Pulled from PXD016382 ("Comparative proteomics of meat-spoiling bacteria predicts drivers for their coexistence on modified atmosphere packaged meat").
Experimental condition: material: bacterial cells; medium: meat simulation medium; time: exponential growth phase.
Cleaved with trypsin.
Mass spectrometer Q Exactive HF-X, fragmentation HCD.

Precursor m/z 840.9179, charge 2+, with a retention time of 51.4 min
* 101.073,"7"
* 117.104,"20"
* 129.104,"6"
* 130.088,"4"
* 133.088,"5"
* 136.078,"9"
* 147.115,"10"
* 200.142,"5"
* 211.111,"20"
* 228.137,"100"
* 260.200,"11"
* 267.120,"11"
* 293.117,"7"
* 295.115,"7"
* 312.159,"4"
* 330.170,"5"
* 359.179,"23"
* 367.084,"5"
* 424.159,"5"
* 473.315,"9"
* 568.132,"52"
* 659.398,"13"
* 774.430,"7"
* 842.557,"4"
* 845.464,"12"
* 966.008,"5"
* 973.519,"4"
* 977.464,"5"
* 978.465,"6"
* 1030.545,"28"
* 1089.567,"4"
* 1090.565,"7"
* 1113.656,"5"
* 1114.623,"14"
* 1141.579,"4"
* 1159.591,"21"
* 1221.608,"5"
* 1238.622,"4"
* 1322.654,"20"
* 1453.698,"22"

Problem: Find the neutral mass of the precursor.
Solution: 1679.821 Da, calculated as (m/z − 1.00728) × 2.

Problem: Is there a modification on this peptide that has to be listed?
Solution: None to report.

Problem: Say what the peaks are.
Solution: 101.07 imm Q | 129.10 y1-H2O | 130.09 y1-NH3 | 136.08 imm Y | 147.12 y1 | 200.14 a2 | 211.11 b2-NH3 | 228.14 b2 | 260.20 y2 | 267.12 MY-CO internal | 293.12 YE internal | 295.12 MY internal | 359.18 b3 | 424.16 MYE internal | 473.32 y4 | 659.40 y5 | 774.43 y6 | 845.46 y7 | 973.52 y8 | 1030.55 y9 | 1141.58 y10-H2O | 1159.59 y10 | 1322.65 y11 | 1453.70 y12

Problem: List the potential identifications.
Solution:
* VQMYEGQADWNVLK, probability 0.99